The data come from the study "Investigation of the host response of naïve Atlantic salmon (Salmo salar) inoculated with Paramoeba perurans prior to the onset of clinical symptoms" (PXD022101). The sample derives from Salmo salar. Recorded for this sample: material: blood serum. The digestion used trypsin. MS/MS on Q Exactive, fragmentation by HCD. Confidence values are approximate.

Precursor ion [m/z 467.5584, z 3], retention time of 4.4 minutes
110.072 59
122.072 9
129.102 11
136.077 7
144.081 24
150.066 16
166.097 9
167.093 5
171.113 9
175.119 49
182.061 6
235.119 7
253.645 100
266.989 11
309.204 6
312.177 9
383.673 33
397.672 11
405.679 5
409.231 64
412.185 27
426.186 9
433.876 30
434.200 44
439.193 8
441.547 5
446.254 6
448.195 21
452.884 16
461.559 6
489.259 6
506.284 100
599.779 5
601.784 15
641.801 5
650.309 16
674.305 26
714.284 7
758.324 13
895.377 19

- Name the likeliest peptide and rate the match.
  TPGREC[+57.0215]GHPPHR (prob. 99%)

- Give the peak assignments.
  [(175.119, "y(1)"), (312.177, "y(2)"), (409.231, "y(3)"), (506.284, "y(4)"), (253.645, "y(4) 2+"), (601.784, "y(10) 2+"), (650.309, "y(11) 2+"), (433.876, "y(11) 3+"), (758.324, "b(7)"), (895.377, "b(8)"), (448.195, "b(8) 2+"), (489.259, "y(4)-NH3"), (641.801, "y(11)-NH3 2+"), (439.193, "b(8)-H2O 2+"), (171.113, "a(2)"), (461.559, "parent-H2O 3+"), (235.119, "int(HP)"), (110.072, "imm. H")]